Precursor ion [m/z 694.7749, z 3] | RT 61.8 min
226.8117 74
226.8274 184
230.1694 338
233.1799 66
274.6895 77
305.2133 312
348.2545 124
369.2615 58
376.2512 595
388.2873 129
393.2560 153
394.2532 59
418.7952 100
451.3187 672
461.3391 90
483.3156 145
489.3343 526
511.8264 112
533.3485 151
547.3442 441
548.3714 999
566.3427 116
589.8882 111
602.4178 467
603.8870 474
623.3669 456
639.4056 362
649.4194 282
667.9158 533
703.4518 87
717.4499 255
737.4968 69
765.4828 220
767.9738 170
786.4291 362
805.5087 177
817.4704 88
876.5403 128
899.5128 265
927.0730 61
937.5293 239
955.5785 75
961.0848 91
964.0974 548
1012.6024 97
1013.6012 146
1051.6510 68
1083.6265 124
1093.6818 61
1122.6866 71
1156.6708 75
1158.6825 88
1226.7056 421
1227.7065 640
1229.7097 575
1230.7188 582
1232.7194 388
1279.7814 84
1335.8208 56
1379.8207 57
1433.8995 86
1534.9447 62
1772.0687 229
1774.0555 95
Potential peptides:
1. [TMTpro]-K[TMTpro]VEGALAGVTPK[TMTpro]	99%
Modified residues: a TMTpro tag on the N-terminus, a TMTpro tag on K1 and a TMTpro tag on K12
Formula: C76[13C]21H167N17[15N]6O25
Theoretical neutral mass: 2081.3030 Da
Intensity explained: 45%
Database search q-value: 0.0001
Protein: Probable outer membrane protein (ompA, Q6MK00)
Protein positions: 353-364
Residues the ladder does not order: none
Annotated peaks: 274.6895 y(2)^2+, 305.2133 tag ion, 369.2615 b(1)^2+, 394.2532 y(5)-18^2+, 418.7952 b(2)^2+, 451.3187 y(1), 483.3156 b(3)^2+, 511.8264 b(4)^2+, 547.3442 b(5)^2+, 548.3714 y(2), 603.8870 b(6)^2+, 639.4056 b(7)^2+, 649.4194 y(3), 667.9158 b(8)^2+, 717.4499 b(9)^2+, 767.9738 b(10)^2+, 805.5087 y(5), 876.5403 y(6), 1093.6818 b(5), 1229.7097 y(10)-17, 1230.7188 y(10)-17 M+1, 1433.8995 b(9), 1534.9447 b(10)
Probably mixed in: [TMTpro]-AILYGDK[TMTpro], 2+, precursor 694.42. Ions: 489.3343 b(2), 566.3427 y(2), 602.4178 b(3), 623.3669 y(3), 765.4828 b(4), 786.4291 y(4), 899.5128 y(5), 937.5293 b(6), 1012.6024 y(6)

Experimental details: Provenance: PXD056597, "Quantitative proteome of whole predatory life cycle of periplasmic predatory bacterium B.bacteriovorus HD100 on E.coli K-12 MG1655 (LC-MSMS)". The material is from Bdellovibrio bacteriovorus HD100. Conditions of this sample: strain: HD100 and K-12 MG1655; material: cell pellet; genotype: wild type; medium: Ca/HEPES buffer. Enzymatic digestion was performed using trypsin. MS/MS acquired on Orbitrap Fusion Lumos.